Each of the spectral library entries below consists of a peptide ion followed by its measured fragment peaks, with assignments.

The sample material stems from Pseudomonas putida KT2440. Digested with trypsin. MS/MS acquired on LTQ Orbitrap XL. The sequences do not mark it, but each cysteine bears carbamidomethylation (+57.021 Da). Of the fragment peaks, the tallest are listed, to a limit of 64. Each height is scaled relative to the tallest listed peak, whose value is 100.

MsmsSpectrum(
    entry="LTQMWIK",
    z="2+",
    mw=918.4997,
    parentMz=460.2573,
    mz=[86.097, 157.133, 735.362, 185.128, 622.280, 187.143, 806.420, 147.112, 705.369, 142.122, 507.254, 577.318, 215.139, 159.091, 260.196, 446.279, 688.349, 333.192, 129.102, 130.086, 152.107, 446.184],
    y=[100, 45, 20, 17, 12, 11, 9, 8, 6, 6, 6, 6, 5, 4, 4, 4, 2, 2, 2, 2, 2, 2],
    annotation=["immonium L/I", "", "", "", "", "a_2", "y_6", "y_1", "y_5", "", "", "y_4", "b_2", "immonium W", "y_2", "y_3", "y_5-NH3", "", "y_1-H2O", "y_1-NH3", "", "internal QMW"]
)
Chance of being right: 99%